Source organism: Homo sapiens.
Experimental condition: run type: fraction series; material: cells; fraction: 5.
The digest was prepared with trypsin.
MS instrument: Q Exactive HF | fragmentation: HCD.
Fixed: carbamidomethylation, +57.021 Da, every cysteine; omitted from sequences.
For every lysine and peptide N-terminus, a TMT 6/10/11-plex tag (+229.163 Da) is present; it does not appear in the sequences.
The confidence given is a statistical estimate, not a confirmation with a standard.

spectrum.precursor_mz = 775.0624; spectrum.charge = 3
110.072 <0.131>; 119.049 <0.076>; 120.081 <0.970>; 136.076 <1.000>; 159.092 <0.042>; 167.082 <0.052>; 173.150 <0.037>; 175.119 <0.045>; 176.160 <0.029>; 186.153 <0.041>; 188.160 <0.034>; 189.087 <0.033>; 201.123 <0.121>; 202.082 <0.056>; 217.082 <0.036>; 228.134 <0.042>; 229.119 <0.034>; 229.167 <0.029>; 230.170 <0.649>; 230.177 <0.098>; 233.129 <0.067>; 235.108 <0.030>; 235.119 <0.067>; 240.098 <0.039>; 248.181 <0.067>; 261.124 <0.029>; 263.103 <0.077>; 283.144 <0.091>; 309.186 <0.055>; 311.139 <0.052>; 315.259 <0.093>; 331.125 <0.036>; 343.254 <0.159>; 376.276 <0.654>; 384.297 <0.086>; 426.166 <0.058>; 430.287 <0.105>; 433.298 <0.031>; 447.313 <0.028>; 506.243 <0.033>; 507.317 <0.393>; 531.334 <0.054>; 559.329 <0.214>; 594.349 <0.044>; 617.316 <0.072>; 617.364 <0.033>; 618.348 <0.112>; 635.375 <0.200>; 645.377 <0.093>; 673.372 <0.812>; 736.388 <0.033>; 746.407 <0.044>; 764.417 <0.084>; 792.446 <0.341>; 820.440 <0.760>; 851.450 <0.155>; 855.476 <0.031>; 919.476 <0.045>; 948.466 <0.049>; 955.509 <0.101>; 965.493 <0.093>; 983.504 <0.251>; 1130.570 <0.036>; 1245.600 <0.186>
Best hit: ISENFYFDLNSEQMK
Probability correct: 99%
Modified residues: only the fixed ones; Formula: C99[13C]8H161N21[15N]2O32S; Monoisotopic mass: 2322.1608 Da; Precursor mass error: +2.0 ppm; Explained intensity: 86%; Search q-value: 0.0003; Protein: Dedicator of cytokinesis protein 7 (DOCK7, Q96N67); Position in protein: 296-310; Observed mass: 2322.165 Da; Residues whose order the peaks leave open: none
Peak assignments:
110.072 <0.131> [unassigned]; 119.049 <0.076> [unassigned]; 120.081 <0.970> [F immonium]; 136.076 <1.000> [Y immonium]; 159.092 <0.042> [unassigned]; 167.082 <0.052> [unassigned]; 173.150 <0.037> [unassigned]; 175.119 <0.045> [unassigned]; 176.160 <0.029> [unassigned]; 186.153 <0.041> [unassigned]; 188.160 <0.034> [unassigned]; 189.087 <0.033> [internal SE-CO]; 201.123 <0.121> [internal DL-CO]; 202.082 <0.056> [internal NS]; 217.082 <0.036> [internal SE]; 228.134 <0.042> [internal LN]; 229.119 <0.034> [internal DL]; 229.167 <0.029> [unassigned]; 230.170 <0.649> [cleaved tag]; 230.177 <0.098> [unassigned]; 233.129 <0.067> [unassigned]; 235.108 <0.030> [internal FD-CO]; 235.119 <0.067> [unassigned]; 240.098 <0.039> [unassigned]; 248.181 <0.067> [unassigned]; 261.124 <0.029> [unassigned]; 263.103 <0.077> [internal FD]; 283.144 <0.091> [internal FY-CO]; 309.186 <0.055> [unassigned]; 311.139 <0.052> [internal FY]; 315.259 <0.093> [a1]; 331.125 <0.036> [internal SEN]; 343.254 <0.159> [b1]; 376.276 <0.654> [y1]; 384.297 <0.086> [unassigned]; 426.166 <0.058> [internal YFD]; 430.287 <0.105> [b2]; 433.298 <0.031> [unassigned]; 447.313 <0.028> [unassigned]; 506.243 <0.033> [unassigned]; 507.317 <0.393> [y2]; 531.334 <0.054> [a3]; 559.329 <0.214> [b3]; 594.349 <0.044> [unassigned]; 617.316 <0.072> [unassigned]; 617.364 <0.033> [y3-H2O]; 618.348 <0.112> [y3-NH3]; 635.375 <0.200> [y3]; 645.377 <0.093> [a4]; 673.372 <0.812> [b4]; 736.388 <0.033> [unassigned]; 746.407 <0.044> [y4-H2O]; 764.417 <0.084> [y4]; 792.446 <0.341> [a5]; 820.440 <0.760> [b5]; 851.450 <0.155> [y5]; 855.476 <0.031> [unassigned]; 919.476 <0.045> [unassigned]; 948.466 <0.049> [y6-NH3]; 955.509 <0.101> [a6]; 965.493 <0.093> [y6]; 983.504 <0.251> [b6]; 1130.570 <0.036> [b7]; 1245.600 <0.186> [b8]